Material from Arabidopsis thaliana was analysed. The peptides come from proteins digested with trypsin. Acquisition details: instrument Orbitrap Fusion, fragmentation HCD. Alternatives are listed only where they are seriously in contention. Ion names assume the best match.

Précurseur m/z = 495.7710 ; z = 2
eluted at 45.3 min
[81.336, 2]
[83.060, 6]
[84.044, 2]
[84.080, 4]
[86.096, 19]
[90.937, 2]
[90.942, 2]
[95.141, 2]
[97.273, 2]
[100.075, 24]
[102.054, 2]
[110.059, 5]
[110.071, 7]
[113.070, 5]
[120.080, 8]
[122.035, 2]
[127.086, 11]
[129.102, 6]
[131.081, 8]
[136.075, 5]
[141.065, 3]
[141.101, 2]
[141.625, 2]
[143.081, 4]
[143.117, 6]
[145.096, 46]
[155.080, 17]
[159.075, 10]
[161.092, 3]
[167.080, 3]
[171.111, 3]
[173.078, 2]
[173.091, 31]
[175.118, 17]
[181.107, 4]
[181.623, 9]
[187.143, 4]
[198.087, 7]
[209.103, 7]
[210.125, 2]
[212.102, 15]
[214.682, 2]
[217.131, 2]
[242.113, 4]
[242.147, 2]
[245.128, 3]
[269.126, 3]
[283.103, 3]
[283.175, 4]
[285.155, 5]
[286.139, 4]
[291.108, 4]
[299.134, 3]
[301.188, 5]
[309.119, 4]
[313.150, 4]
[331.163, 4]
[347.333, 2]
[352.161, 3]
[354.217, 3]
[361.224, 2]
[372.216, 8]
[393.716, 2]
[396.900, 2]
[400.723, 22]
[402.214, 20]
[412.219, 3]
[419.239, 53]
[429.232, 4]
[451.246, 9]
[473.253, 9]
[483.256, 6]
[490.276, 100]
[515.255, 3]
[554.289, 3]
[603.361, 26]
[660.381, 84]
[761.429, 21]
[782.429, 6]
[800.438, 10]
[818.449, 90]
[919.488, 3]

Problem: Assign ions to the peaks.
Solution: 86.096 imm(L/I), 120.080 imm(F), 131.081 int TG-CO, 141.065 int TG-H2O, 143.117 int GI-CO, 145.096 a2, 155.080 b2-H2O, 159.075 int TG, 171.111 int GI, 173.091 b2, 175.118 y1, 212.102 b3-H2O, 217.131 int PF-CO, 242.147 int GIA, 245.128 int PF, 313.150 b4-H2O, 331.163 b4, 372.216 y7-H2O++, 400.723 y8-H2O++, 402.214 y3-NH3, 419.239 y3, 451.246 y9-H2O++, 473.253 y4-NH3, 483.256 b6-H2O, 490.276 y4, 554.289 b7-H2O, 603.361 y5, 660.381 y6, 761.429 y7, 800.438 y8-H2O, 818.449 y8

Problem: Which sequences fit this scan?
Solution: ATGTGIAPFR
Confidence in the match: 0.99

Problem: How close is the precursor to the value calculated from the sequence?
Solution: theoretical_mz=495.7720; error=-2.0 ppm.

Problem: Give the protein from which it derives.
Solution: Ferredoxin--NADP reductase, leaf isozyme 2, chloroplastic (LFNR2, Q8W493), residues 224 to 233; number of other genes with the same peptide: 2.